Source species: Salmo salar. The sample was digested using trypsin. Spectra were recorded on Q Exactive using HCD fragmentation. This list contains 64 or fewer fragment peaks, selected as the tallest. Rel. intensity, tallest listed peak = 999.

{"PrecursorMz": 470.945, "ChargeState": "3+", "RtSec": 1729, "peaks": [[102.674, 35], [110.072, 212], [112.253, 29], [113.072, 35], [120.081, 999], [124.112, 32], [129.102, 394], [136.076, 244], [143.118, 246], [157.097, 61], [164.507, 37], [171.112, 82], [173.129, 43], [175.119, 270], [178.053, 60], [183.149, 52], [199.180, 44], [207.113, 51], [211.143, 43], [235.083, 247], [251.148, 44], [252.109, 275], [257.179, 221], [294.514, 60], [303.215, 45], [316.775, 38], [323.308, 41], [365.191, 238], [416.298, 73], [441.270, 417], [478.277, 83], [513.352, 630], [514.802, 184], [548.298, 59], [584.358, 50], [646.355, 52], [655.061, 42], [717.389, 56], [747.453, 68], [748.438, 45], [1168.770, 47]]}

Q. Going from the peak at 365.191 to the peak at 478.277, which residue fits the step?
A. A gap of 113.086 fits leucine or isoleucine (L/I), residue mass 113.084.

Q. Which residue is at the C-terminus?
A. Arginine (R).

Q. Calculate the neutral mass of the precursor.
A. Result 1409.813 Da; calc: (m/z − 1.00728) × 3.

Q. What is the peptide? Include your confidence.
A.
1. NHILSVSFPIKR (99%)

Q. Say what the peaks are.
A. imm. F (120.081); y4 (513.352); b2 (252.109); y1 (175.119); b2-NH3 (235.083); b3 (365.191); y4^2+ (257.179); imm. H (110.072); b4 (478.277); y3 (416.298); y6 (747.453); int PI-CO (183.149); y2 (303.215); int PI (211.143)

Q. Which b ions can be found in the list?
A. b2, b3 and b4.

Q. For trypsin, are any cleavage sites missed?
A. Missed sites: 1, after K11.

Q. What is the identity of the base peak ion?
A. mz=120.081; ion=imm. F; description=the immonium ion of phenylalanine

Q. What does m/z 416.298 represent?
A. The signal at m/z 416.298 is annotated y3: the last 3 residues (IKR), charge 1+.